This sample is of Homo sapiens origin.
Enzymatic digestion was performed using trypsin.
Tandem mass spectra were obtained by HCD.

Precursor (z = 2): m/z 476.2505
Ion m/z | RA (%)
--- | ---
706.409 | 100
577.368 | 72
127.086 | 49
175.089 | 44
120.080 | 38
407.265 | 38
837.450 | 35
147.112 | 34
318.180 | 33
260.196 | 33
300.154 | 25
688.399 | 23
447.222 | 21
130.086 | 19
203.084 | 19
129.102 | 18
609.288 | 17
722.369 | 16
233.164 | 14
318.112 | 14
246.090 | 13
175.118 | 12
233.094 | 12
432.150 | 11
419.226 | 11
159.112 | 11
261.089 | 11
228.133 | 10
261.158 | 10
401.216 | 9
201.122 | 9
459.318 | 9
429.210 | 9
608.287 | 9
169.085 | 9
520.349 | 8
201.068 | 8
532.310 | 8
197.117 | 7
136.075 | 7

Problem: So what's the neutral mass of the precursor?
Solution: Taking the proton mass 1.00728 off the m/z and then multiplying by 2 gives 950.486 Da.

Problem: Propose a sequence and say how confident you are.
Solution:
  [Carbamyl]-AMEGIFIK (99%)

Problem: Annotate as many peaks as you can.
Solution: 120.080 [immonium F]; 129.102 [y1-H2O]; 130.086 [y1-NH3]; 147.112 [y1]; 233.094 [internal ME-CO]; 233.164 [internal IF-CO]; 246.090 [b2]; 260.196 [y2]; 261.089 [internal ME]; 261.158 [internal IF]; 300.154 [internal EGI]; 318.112 [internal MEG]; 318.180 [internal GIF]; 407.265 [y3]; 419.226 [y7++]; 432.150 [b4]; 447.222 [internal EGIF]; 520.349 [y4]; 577.368 [y5]; 688.399 [y6-H2O]; 706.409 [y6]; 837.450 [y7]

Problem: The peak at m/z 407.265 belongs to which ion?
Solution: m/z 407.265 is labelled y3, which refers to the last 3 residues (FIK), charge 1+.

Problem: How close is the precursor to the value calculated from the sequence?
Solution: m/z (calc) = 476.2520; error = -3.2 ppm.

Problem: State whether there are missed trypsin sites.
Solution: The peptide contains none.

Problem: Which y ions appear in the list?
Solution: y1, y2, y3, y4, y5, y6 and y7.